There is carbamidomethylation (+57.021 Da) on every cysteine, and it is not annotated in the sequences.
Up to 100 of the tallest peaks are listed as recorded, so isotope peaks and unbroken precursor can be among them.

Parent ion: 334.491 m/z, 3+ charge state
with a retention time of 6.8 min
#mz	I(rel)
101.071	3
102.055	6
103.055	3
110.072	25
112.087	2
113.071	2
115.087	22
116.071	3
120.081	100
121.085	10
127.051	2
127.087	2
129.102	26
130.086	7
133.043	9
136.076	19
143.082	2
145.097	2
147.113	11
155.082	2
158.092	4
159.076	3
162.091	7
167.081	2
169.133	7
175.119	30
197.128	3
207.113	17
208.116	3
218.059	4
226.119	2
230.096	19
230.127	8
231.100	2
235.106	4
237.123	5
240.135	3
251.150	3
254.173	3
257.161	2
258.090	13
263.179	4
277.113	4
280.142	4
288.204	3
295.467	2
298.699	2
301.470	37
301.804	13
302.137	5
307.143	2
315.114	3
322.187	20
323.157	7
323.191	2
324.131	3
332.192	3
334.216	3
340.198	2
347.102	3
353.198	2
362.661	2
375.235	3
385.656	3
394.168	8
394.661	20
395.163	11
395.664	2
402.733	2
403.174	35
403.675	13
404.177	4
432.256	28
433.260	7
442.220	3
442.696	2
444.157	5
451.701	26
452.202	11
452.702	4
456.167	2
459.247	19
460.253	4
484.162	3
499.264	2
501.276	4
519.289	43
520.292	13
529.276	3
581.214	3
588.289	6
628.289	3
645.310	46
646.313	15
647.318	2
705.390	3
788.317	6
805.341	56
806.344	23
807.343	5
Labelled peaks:
120.08 imm(F)
805.34 y6
645.31 y5
301.47 y7+++
403.17 y6++
175.12 y1
451.70 y7++
110.07 imm(H)
806.34 y6 isotope
322.19 y2
394.66 y6-NH3++
230.10 int(PC-CO)
459.25 y3
646.31 y5 isotope
403.68 y6++ isotope
301.80 y7+++ isotope
258.09 int(PC)
452.20 y7++ isotope
395.16 y6-NH3++ isotope
121.09 imm(F) isotope
133.04 imm(C(cam))
230.13 y3++
394.17 y6-H2O++
169.13 a2
323.16 y5++
788.32 y6-NH3
102.06 imm(E)
588.29 y4
302.14 y7+++ 2nd isotope
807.34 y6 2nd isotope
444.16 int(PCGE)
158.09 y1-NH3
460.25 y3 isotope
218.06 int(CG)
452.70 y7++ 2nd isotope
404.18 y6++ 2nd isotope
347.10 int(CGE)
197.13 b2
628.29 y5-NH3
324.13 int(GEH)
442.22 y3-NH3
484.16 int(CGEH)
315.11 int(PCG)
581.21 int(PCGEH)
112.09 imm(R-NH3)
647.32 y5 2nd isotope
231.10 int(PC-CO) isotope
395.66 y6-NH3++ 2nd isotope
323.19 y2 isotope
442.70 y7-H2O++
Suggested sequence: VPCGEHFR 99%
PTMs: only the fixed ones | Chemical formula: C43H64N14O12S | Theoretical neutral mass: 1000.4549 Da | Intensity explained: 69% | Neutral mass: 1000.451 Da

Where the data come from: The sample analysed here came from Homo sapiens. Experimental condition: material: ejaculated spermatozoa. The peptides result from digestion with trypsin. Fragmentation type: HCD.